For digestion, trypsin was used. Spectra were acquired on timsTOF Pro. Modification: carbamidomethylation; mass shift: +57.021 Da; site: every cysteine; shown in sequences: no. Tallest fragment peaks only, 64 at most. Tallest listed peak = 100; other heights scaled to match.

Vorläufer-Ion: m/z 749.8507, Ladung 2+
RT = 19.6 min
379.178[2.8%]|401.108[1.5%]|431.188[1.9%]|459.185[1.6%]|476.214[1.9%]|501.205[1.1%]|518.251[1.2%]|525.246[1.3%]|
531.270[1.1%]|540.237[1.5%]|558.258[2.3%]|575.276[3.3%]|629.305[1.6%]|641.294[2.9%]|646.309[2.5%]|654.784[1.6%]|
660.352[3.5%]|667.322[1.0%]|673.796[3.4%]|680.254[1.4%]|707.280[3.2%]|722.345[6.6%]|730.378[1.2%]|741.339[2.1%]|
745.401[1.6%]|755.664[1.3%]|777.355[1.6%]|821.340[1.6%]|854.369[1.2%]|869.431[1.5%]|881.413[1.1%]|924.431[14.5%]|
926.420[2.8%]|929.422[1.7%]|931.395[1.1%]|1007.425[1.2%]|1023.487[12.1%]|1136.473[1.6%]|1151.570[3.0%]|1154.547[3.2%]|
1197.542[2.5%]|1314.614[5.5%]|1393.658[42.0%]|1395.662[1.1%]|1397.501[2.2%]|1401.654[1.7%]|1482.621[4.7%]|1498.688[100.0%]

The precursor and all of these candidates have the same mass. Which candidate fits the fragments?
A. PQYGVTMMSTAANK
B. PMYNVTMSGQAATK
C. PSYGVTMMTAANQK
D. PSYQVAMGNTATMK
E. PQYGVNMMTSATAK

Option D: PSYQVAMGNTATMK. b and y ions matched: 4 for A, 1 for B, 3 for C, 10 for D and 1 for E.

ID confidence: 0.99
Fragment annotation:
- b4-NH3, 459.185
- b4, 476.214
- b5-NH3, 558.258
- b5, 575.276
- b6-NH3, 629.305
- b6, 646.309
- y7, 722.345
- precursor-NH3^2+, 741.339
- b7, 777.355
- y9, 924.431
- b9-NH3, 931.395
- y10, 1023.487
- y11, 1151.570
- y12, 1314.614
- y13, 1401.654
- precursor, 1498.688